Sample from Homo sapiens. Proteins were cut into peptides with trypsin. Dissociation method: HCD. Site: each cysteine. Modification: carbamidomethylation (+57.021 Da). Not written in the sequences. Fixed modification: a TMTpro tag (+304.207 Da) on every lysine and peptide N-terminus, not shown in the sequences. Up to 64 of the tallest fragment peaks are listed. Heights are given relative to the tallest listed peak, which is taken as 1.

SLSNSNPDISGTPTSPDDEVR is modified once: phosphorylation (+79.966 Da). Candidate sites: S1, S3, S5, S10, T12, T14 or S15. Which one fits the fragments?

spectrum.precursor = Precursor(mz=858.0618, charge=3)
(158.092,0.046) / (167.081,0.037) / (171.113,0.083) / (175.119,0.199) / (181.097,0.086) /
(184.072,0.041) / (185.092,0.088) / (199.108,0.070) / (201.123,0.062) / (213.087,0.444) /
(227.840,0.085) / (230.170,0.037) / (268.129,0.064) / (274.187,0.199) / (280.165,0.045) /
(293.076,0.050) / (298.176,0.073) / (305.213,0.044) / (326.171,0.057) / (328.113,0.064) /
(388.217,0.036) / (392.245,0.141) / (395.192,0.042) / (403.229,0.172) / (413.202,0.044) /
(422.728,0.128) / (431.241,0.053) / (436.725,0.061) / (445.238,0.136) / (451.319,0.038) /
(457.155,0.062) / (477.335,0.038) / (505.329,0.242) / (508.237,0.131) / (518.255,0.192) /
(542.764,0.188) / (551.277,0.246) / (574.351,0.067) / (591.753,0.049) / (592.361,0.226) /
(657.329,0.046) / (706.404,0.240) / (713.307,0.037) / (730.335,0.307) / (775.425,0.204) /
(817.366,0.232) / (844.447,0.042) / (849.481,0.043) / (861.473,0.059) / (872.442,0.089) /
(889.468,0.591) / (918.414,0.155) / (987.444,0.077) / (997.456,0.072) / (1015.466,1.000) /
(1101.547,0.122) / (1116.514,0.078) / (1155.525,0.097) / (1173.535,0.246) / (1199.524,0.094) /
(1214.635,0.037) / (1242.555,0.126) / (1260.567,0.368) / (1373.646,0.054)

The ions b3 at 592.361 and b4 at 706.404 fit S5 and not S3. The site that agrees with b2 at 505.329, b3 at 592.361 and b4 at 706.404 is S5 and not S1. There is a fit between b6 at 987.444, b8 at 1199.524 and y12 at 1260.567 and S5, and none between b6 at 987.444, b8 at 1199.524 and y12 at 1260.567 and S10. So it is S5: SLSNS(ph)NPDISGTPTSPDDEVR.

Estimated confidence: confident
Identified fragments:
1015.466  y9
889.468  b6-H3PO4
213.087  int(PD)
1260.567  y12
730.335  y6
1173.535  y11
505.329  b2
706.404  b4
817.366  y7
592.361  b3
775.425  b5-H3PO4
175.119  y1
274.187  y2
518.255  y4
403.229  y3
918.414  y8
392.245  b1
508.237  y9++
1242.555  y12-H2O
1101.547  b8-H3PO4
1155.525  y11-H2O
1199.524  b8
185.092  int(SP)
181.097  int(TP-H2O)
171.113  int(TP-CO)
1116.514  y10
987.444  b6
997.456  y9-H2O
199.108  int(TP)
574.351  b3-H2O
328.113  int(PDD)
457.155  int(PDDE)
201.123  int(LS)
326.171  int(PDI)
1373.646  y13
158.092  y1-NH3
305.213  intact tag
413.202  int(PDIS)
477.335  a2
713.307  y6-NH3
1214.635  b9-H3PO4
167.081  int(SP-H2O)